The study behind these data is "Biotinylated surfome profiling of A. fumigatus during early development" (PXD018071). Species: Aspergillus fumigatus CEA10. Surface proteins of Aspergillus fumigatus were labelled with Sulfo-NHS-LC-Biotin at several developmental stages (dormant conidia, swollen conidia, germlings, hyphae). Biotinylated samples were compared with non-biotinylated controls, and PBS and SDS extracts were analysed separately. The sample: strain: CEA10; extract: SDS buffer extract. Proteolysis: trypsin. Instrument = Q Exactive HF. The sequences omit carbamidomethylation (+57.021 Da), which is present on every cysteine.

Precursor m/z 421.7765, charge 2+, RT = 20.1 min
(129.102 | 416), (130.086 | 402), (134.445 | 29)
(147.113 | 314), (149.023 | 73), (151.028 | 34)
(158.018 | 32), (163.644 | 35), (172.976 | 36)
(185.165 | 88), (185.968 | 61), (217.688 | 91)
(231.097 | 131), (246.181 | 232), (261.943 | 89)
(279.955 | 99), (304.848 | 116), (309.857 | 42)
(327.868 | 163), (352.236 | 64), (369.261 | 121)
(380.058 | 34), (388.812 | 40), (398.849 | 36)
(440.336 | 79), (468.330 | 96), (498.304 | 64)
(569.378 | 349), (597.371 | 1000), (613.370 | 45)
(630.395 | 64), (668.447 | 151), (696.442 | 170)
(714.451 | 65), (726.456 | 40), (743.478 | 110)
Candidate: VLRVEVK (firm, 99%)
Intensity explained: 76%
Cleavages seen: 6 of 6
Source protein: 3-methylcrotonyl-CoA carboxylase subunit alpha (MccA) (KXV57_004123, A0A9P8NIW8)
Residues: 646-652
Species: Aspergillus fumigatus
Observed mass: 841.538 Da
Residues whose order the peaks leave open: none
Explained peaks: 129.102 -> y1-H2O; 130.086 -> y1-NH3; 147.113 -> y1; 185.165 -> a2; 246.181 -> y2; 352.236 -> b3-NH3; 369.261 -> b3; 440.336 -> a4; 468.330 -> b4; 498.304 -> int. LRVE; 569.378 -> a5; 597.371 -> b5; 613.370 -> y5-NH3; 630.395 -> y5; 668.447 -> a6; 696.442 -> b6; 726.456 -> y6-NH3; 743.478 -> y6